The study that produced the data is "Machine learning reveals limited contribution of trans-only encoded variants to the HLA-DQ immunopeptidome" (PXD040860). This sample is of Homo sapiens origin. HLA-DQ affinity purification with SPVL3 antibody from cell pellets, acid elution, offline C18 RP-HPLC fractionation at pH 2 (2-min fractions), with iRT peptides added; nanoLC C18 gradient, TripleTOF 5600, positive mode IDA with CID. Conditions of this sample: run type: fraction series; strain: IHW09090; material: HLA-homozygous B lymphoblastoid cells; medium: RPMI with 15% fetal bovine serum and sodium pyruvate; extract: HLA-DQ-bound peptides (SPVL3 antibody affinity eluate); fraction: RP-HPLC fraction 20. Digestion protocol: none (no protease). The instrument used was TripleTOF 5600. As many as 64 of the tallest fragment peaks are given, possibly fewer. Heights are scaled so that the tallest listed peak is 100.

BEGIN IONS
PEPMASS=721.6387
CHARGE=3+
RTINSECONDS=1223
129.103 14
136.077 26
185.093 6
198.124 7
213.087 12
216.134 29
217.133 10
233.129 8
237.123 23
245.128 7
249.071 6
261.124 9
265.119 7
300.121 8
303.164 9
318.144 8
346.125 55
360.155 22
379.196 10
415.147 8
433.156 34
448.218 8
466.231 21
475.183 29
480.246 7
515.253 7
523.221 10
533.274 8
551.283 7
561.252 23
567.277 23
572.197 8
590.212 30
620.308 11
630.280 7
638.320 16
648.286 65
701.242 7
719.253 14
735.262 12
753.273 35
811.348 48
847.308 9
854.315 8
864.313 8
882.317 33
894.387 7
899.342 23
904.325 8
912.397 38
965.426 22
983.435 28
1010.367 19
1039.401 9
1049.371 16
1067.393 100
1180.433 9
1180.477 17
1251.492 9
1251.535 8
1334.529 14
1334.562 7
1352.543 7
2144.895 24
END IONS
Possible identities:
1) YPFDDDEQGLATYSKSPDD: 99%
Calculated mass: 2161.8964 Da
Explained intensity: 80%
Bonds covered: 14 of 18
Protein: Carboxypeptidase D (CPD, O75976)
Residues: 679-697
Species: Homo sapiens
Neutral mass: 2161.894 Da
Order not shown by the fragments: Y1-P2, F3-D4
Identified fragments: 136.077: Imm-Y, 185.093: internal SP, 198.124: internal SK-H2O, 213.087: internal PD, 216.134: internal SK, 217.133: internal PF-CO, 233.129: a2, 237.123: internal TY-CO, 245.128: internal PF, 249.071: y2, 261.124: b2, 265.119: internal TY, 300.121: internal SPD, 303.164: internal SKS, 346.125: y3, 360.155: internal PFD, 379.196: internal YSK, 415.147: y4-H2O, 433.156: y4, 466.231: internal YSKS, 475.183: internal PFDD, 480.246: internal TYSK, 523.221: b4, 561.252: y5, 590.212: internal PFDDD, 630.280: y6-H2O, 648.286: y6, 719.253: internal PFDDDE, 735.262: b6-H2O, 753.273: b6, 811.348: y7, 864.313: b7-H2O, 882.317: b7, 894.387: y8-H2O, 912.397: y8, 965.426: y9-H2O, 983.435: y9, 1010.367: b8, 1039.401: a9, 1049.371: b9-H2O, 1067.393: b9, 1180.477: b10, 1251.535: b11, 1334.562: b12-H2O